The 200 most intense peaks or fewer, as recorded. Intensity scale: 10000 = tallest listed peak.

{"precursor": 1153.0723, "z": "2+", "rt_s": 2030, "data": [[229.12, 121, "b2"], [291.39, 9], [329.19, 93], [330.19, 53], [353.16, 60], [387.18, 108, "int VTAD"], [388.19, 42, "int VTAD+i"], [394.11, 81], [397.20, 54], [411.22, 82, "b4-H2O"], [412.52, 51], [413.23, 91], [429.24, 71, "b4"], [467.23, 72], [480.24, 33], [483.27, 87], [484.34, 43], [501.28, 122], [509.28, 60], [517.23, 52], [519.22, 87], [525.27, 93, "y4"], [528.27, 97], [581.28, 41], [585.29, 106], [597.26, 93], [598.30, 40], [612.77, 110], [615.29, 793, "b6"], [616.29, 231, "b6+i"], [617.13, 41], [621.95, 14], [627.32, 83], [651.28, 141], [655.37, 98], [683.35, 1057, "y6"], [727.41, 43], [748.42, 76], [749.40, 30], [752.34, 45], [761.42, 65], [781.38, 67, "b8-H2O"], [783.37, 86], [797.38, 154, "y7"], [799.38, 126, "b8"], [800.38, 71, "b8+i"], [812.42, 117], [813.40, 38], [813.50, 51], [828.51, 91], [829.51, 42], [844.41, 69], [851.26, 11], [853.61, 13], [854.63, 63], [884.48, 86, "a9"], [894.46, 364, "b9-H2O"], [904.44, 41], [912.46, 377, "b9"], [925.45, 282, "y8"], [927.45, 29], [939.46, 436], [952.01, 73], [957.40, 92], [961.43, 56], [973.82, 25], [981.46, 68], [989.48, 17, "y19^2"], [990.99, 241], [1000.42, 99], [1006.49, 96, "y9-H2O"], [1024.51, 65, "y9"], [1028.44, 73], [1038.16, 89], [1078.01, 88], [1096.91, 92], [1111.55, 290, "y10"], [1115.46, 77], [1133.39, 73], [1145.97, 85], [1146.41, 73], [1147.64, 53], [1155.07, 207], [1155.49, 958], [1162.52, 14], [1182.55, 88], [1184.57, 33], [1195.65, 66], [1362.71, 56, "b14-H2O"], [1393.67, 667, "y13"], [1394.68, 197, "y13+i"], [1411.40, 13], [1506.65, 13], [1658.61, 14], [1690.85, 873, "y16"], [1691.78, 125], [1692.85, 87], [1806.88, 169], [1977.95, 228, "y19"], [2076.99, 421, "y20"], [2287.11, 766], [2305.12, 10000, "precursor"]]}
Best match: DIVTADPSLPNASVQNGTQYSK (confidence 90%)
Molecular formula: C98H157N27O37
Calculated monoisotopic mass: 2304.1234 Da
Precursor error: +2.9 ppm
Matched intensity: 70%
Bond coverage: 12 of 21
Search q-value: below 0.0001
Protein's organism: Flavobacterium johnsoniae
Measured neutral mass: 2304.130 Da
Residues the ladder does not order: D1-I2, A5-D6, P7-S8, P10-A12, G17-T18, Q19-K22

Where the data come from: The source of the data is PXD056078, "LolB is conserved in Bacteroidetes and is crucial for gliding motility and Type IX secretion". Sample source (organism): Flavobacterium johnsoniae. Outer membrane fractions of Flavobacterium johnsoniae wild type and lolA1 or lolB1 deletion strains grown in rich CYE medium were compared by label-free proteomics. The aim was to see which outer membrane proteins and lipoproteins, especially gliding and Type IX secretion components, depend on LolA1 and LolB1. The sample was digested using trypsin. The measurements were made on timsTOF Pro.